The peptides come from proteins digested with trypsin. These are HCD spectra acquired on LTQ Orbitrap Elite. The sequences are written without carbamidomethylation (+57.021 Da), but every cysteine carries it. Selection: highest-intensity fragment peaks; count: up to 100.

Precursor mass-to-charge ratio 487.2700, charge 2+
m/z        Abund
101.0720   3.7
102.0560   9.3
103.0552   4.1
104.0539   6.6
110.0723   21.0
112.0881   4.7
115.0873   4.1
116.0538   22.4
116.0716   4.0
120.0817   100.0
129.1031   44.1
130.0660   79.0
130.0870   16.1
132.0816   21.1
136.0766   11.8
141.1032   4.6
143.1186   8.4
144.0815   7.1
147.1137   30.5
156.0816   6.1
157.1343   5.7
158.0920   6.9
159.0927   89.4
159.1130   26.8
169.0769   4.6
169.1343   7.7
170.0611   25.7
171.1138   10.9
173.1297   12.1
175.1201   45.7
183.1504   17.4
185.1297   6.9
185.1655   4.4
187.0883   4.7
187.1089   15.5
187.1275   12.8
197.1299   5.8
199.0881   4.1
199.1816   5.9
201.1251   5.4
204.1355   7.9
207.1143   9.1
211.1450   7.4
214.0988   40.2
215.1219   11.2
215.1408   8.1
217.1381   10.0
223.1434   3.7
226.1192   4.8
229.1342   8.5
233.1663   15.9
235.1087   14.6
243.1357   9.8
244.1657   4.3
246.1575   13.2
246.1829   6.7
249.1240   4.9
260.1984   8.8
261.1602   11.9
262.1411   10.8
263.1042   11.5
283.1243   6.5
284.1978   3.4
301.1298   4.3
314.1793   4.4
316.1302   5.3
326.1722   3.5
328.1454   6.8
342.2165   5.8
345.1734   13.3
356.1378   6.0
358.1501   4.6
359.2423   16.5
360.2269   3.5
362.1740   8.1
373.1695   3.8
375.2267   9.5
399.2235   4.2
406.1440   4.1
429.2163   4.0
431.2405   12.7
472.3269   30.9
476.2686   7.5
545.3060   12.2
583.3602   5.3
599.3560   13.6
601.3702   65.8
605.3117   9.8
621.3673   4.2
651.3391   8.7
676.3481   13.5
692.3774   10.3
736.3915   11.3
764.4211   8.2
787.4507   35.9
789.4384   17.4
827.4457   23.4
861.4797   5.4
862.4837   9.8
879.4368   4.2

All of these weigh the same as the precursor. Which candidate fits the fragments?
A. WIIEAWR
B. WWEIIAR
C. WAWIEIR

Candidate B: WWEIIAR. For the b and y ions, the match counts are 2 for A, 7 for B and 2 for C.

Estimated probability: 99%
Ions assigned: 175.1201: y1 +R, 246.1575: y2 +A, 359.2423: y3 +I, 472.3269: y4 +I, 601.3702: y5 +E, 787.4507: y6 +W, 373.1695: b2 +WW, 158.0920: y1-NH3, 229.1342: y2-NH3, 342.2165: y3-NH3, 583.3602: y5-H2O, 345.1734: a2, 429.2163: internal WEI, 102.0560: immonium E, 112.0881: immonium R-NH3, 159.0927: immonium W